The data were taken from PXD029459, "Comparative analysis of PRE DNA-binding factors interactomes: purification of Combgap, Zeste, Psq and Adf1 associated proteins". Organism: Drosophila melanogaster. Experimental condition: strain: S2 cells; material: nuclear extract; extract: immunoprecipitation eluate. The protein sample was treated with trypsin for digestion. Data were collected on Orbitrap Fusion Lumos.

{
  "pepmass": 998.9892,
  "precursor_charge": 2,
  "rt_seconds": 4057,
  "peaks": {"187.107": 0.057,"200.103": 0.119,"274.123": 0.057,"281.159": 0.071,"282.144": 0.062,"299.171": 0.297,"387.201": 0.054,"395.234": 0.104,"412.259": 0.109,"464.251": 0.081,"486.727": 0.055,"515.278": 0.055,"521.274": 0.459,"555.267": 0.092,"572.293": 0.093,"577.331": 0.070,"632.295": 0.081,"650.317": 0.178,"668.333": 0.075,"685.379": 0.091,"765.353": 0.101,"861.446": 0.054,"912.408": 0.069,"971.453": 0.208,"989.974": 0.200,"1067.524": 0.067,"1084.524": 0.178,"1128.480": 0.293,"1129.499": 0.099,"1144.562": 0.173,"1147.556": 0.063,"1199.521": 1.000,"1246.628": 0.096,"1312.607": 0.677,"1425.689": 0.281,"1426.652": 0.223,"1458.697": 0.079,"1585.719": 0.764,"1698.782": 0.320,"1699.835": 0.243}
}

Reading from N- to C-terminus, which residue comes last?
Lysine (K).

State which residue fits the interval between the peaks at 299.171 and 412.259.
The spacing of 113.088 matches leucine or isoleucine (L/I), whose residue mass is 113.084.

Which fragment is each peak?
200.10,b2
274.12,LC(cam) internal
281.16,b3-H2O
282.14,b3-NH3
299.17,b3
395.23,b4-NH3
412.26,b4
521.27,y4
555.27,b5-NH3
572.29,b5
632.30,y5-H2O
650.32,y5
668.33,b6-NH3
685.38,b6
765.35,y6
912.41,y7
989.97,prec-H2O++
1128.48,y9
1199.52,y10
1312.61,y11
1425.69,y12
1458.70,b13-H2O
1585.72,y13
1698.78,y14

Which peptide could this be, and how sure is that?
QAVLC(cam)ILAESFDEPNYK (confident)